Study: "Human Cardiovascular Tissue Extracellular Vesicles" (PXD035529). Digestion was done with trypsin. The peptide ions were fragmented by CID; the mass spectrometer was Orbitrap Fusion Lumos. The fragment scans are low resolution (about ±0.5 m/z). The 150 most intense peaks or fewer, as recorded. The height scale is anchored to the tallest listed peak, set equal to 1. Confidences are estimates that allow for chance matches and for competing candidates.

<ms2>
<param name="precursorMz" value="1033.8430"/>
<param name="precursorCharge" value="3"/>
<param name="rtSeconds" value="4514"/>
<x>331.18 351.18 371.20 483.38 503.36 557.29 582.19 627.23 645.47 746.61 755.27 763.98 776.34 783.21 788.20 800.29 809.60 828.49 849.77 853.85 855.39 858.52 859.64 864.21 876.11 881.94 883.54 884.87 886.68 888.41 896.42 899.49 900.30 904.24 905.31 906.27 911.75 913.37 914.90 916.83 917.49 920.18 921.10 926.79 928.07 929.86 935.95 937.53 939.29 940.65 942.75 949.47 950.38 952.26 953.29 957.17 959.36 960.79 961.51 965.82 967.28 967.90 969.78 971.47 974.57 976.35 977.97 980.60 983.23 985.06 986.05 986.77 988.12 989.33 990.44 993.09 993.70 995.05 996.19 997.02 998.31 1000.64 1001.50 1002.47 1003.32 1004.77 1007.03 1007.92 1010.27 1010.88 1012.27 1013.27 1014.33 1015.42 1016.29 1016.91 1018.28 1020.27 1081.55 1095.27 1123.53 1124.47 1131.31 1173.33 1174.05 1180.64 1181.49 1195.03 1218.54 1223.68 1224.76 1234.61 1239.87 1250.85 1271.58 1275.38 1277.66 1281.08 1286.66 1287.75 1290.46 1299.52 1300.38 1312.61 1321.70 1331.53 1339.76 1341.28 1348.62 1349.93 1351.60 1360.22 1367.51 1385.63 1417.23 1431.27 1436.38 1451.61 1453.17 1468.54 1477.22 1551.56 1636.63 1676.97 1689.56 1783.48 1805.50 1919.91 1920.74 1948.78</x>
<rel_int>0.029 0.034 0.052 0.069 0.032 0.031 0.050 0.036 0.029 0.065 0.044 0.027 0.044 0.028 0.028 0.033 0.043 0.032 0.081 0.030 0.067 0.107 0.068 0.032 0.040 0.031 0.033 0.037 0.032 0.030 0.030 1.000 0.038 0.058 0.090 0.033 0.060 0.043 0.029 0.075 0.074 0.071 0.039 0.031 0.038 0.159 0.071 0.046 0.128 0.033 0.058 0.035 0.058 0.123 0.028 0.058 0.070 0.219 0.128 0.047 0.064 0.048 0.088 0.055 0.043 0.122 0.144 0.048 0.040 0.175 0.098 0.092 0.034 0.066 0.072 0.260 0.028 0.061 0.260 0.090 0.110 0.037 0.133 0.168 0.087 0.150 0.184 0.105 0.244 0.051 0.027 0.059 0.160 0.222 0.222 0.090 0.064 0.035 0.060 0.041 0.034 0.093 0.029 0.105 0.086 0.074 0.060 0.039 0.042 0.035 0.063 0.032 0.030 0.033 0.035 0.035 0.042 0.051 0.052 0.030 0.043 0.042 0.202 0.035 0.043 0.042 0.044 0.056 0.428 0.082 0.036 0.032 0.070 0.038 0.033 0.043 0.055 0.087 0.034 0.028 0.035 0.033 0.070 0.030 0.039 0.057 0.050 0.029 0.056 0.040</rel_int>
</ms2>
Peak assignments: {"899.49": "y27(3+)", "1348.62": "y27(2+)", "1010.27": "y20(2+)", "960.79": "y19(2+)", "976.35": "b21(2+)", "1173.33": "y23(2+)", "1180.64": "b12", "1081.55": "b11", "1181.49": "b12 isotope", "755.27": "b8", "1277.66": "b13", "883.54": "y17(2+)", "1919.91": "y19"}
Top candidate: EAGFPPGVVNIVPGYGPTAGAAISSHM(+31.99)DIDK
Match confidence: less likely